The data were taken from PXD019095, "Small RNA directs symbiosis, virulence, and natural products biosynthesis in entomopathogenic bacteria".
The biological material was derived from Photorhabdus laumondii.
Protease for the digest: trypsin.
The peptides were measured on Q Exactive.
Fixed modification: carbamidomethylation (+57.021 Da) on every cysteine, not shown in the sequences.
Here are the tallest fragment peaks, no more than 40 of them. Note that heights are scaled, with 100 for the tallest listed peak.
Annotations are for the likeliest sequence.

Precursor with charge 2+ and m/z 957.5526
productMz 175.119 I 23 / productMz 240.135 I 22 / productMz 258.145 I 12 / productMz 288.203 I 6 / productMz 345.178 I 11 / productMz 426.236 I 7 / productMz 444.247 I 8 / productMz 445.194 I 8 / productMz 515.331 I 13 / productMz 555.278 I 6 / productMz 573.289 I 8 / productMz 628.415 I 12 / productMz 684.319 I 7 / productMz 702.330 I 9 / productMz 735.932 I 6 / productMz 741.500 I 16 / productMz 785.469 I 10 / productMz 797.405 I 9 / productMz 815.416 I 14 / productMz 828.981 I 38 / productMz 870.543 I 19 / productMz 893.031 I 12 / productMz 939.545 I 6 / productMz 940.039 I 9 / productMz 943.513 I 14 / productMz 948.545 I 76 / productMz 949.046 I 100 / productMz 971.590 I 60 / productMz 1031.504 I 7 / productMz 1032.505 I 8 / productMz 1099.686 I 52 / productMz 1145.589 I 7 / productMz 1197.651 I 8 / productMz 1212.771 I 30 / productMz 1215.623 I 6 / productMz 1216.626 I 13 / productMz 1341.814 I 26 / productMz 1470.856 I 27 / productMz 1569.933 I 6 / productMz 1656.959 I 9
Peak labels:
y1	175.119
y2	288.203
y4	515.331
y5	628.415
y6	741.500
y7	870.543
y8	971.590
y9	1099.686
y10	1212.771
y11	1341.814
y12	1470.856
y12++	735.932
y13	1569.933
y13++	785.469
y14	1656.959
y14++	828.981
y15++	893.031
b2	258.145
b3	345.178
b4	444.247
b5	573.289
b6	702.330
b7	815.416
b8	943.513
b2-H2O	240.135
b4-H2O	426.236
b5-H2O	555.278
b6-H2O	684.319
b7-H2O	797.405
precursor-H2O++	948.545
precursor-NH3++	949.046
internal-SVEE	445.194
Top candidate: EKSVEELKTELLNLLR
How sure: 99%
PTMs: none
Calculated mass: 1913.0833 Da
Precursor error: +3.8 ppm
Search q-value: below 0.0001
Order not shown by the fragments: N13-L14